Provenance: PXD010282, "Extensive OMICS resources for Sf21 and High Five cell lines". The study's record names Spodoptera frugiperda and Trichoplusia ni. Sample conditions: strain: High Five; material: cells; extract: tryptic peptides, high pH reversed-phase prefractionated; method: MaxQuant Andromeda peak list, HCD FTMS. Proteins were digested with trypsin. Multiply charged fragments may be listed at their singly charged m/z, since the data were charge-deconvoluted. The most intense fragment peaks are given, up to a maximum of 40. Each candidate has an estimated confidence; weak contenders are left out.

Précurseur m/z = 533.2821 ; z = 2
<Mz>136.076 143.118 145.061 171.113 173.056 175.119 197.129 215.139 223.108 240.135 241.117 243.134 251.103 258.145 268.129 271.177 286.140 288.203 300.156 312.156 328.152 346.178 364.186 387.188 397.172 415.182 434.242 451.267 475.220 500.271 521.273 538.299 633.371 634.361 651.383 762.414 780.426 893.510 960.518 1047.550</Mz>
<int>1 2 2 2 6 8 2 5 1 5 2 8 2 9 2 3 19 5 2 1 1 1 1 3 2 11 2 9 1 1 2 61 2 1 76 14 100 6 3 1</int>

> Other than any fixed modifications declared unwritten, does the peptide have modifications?
No, none.

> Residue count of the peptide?
Residue count: 9.

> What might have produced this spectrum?
DGLEISYIR
Probability correct: 0.99

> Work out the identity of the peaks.
* 780.43 = y6
* 651.38 = y5
* 538.30 = y4
* 286.14 = b3
* 762.41 = y6-H2O
* 415.18 = b4
* 451.27 = y3
* 258.15 = a3
* 175.12 = y1
* 243.13 = LE internal
* 173.06 = b2
* 893.51 = y7
* 215.14 = LE-CO internal
* 288.20 = y2
* 271.18 = y2-NH3
* 387.19 = a4
* 397.17 = b4-H2O
* 143.12 = GL-CO internal
* 268.13 = b3-H2O
* 171.11 = GL internal
* 300.16 = GLE internal
* 145.06 = a2
* 633.37 = y5-H2O
* 251.10 = SY internal
* 521.27 = y4-NH3
* 434.24 = y3-NH3
* 223.11 = SY-CO internal
* 136.08 = Y immonium
* 634.36 = y5-NH3
* 364.19 = ISY internal
* 346.18 = ISY-H2O internal

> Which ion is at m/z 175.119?
The m/z 175.119 peak is y1, meaning the last residue (R), charge 1+.

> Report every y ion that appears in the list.
y1, y2, y3, y4, y5, y6 and y7.